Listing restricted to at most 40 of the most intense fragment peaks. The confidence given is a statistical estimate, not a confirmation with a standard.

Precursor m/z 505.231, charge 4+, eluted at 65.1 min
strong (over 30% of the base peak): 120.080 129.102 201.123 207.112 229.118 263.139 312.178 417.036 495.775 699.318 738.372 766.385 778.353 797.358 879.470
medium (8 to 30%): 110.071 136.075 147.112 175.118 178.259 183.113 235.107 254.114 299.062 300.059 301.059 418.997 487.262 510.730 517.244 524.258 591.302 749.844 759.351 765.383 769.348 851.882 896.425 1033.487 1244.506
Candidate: IDSFGTSNYHVGESPDHR
Probability: 0.99
Runners-up: none close
Mods: none | Chemical formula: C86H124N26O31 | Calculated mass: 2016.8926 Da | Matched intensity: 57% | Bond coverage: 11 of 17 | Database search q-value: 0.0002 | Stretches of unproven order: I1-D2, S7-Y9, G12-S14, P15-D16
Fragment annotation: 312.178 -> y2, 778.353 -> y14++, 207.112 -> SF-CO internal, 797.358 -> y7, 699.318 -> y12++, 120.080 -> F immonium, 229.118 -> b2, 201.123 -> a2, 769.348 -> y14-H2O++, 896.425 -> y8, 254.114 -> y4-NH3++, 175.118 -> y1, 136.075 -> Y immonium, 1033.487 -> y9, 110.071 -> H immonium, 517.244 -> y9++, 749.844 -> y13++, 524.258 -> y4, 851.882 -> y15++, 235.107 -> SF internal

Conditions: Sample conditions: organism: Saccharomyces cerevisiae. enzyme=trypsin. The technique used to fragment the peptides was HCD.